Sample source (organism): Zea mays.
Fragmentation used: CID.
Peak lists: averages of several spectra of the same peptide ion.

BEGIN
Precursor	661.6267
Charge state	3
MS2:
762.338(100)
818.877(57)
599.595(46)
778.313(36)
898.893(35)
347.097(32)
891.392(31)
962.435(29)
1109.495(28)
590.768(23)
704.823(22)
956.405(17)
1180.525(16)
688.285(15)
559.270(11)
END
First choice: ADC[Carbamidomethyl]LDDLAFAIMHEM[Oxidation]SK
Match confidence: 65%
Next best: ADC[Carbamidomethyl]LDDLAFAIM[Oxidation]HEMSK (30%)
Ions assigned for the first candidate: b3 at 347.097, y10^2+ at 590.768, y15^3+ at 599.595, y12^2+ at 704.823, y13^2+ at 762.338, y6 at 778.313, y14^2+ at 818.877, y7 at 891.392, y15^2+ at 898.893, y16^2+ at 956.405, y8 at 962.435, y9 at 1109.495, y10 at 1180.525